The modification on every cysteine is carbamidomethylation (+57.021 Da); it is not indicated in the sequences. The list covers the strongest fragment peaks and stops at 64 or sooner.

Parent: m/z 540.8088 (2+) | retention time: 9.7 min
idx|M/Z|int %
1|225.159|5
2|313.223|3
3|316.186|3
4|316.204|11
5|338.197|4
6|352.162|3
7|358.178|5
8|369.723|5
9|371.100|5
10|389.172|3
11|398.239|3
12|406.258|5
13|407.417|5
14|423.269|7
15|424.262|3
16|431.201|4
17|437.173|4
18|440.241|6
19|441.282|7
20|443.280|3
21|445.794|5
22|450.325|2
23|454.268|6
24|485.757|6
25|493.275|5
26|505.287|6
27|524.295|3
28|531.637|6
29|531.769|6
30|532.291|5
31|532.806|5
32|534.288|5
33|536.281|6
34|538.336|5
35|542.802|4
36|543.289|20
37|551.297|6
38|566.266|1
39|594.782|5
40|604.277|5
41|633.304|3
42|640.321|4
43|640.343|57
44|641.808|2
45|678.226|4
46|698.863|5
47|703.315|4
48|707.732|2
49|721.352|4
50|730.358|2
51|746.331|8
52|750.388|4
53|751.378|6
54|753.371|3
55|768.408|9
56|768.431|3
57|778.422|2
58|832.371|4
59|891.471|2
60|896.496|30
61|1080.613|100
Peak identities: 543.29 is y6 | 640.34 is y7 +P | 768.41 is y8 +Q | 896.50 is y9 +K | 505.29 is y10++ +L | 313.22 is b3 +ALK | 441.28 is b4 +Q | 538.34 is b5 +P | 751.38 is y8-NH3 | 440.24 is y9-NH3++ | 423.27 is b4-H2O | 1080.61 is parent
Top candidate: ALKQPGGNPAK
Certainty: 99%
Modifications: none
Calculated monoisotopic mass: 1079.6087 Da
Mass error: -5.3 ppm
Bonds covered: 5 of 10
Protein match: ABC-type sulfate transport system, periplasmic component (CCNA_00288, A0A0H3C475)
Position in protein: 183-193
Precursor neutral mass: 1079.603 Da

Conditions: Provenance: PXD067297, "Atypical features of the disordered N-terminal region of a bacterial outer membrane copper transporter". The sample material stems from Caulobacter vibrioides NA1000. Sample conditions: strain: NA1000; medium: PYE. Protease: trypsin. Acquired on timsTOF Pro.